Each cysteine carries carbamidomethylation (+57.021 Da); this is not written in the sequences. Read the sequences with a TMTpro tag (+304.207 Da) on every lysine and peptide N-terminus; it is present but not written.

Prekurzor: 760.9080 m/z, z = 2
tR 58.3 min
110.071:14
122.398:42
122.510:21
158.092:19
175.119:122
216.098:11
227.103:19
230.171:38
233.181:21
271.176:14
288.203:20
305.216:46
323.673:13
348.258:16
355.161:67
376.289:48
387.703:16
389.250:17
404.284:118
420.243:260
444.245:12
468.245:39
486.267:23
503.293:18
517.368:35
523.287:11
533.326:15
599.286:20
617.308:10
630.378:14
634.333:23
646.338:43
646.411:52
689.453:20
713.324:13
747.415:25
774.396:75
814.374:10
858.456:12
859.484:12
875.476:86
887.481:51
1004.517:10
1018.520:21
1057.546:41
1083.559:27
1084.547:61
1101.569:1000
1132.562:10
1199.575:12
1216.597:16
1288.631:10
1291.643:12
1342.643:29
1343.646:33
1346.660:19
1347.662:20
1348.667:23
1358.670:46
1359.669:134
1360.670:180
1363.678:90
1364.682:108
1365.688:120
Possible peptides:
#1 DPEQLMNTLR [0.99]
PTMs: only the fixed ones
Calculated mass: 1519.7989 Da
Intensity explained: 61%
Bond coverage: 9 of 9
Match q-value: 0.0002
Protein match: DNA-directed RNA polymerase II subunit RPB2 (POLR2B, P30876)
Protein positions: 579-588
Neutral mass: 1519.801 Da
Identified fragments: 158.092: y1-NH3, 175.119: y1, 216.098: int NT, 227.103: int PE, 271.176: y2-NH3, 288.203: y2, 305.216: whole tag, 355.161: int PEQ, 389.250: y3, 420.243: b1, 468.245: int PEQL, 486.267: y4-NH3, 503.293: y4, 599.286: int PEQLM, 617.308: y5-NH3, 634.333: y5, 646.338: b3, 713.324: int PEQLMN, 747.415: y6, 774.396: b4, 858.456: y7-NH3, 859.484: a5, 875.476: y7, 887.481: b5, 1004.517: y8, 1018.520: b6, 1083.559: y9-H2O, 1084.547: y9-NH3, 1101.569: y9, 1132.562: b7

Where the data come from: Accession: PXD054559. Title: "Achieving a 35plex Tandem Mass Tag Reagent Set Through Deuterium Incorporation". Organism of origin: Homo sapiens. Proteins were digested with trypsin. Method used for fragmentation: HCD.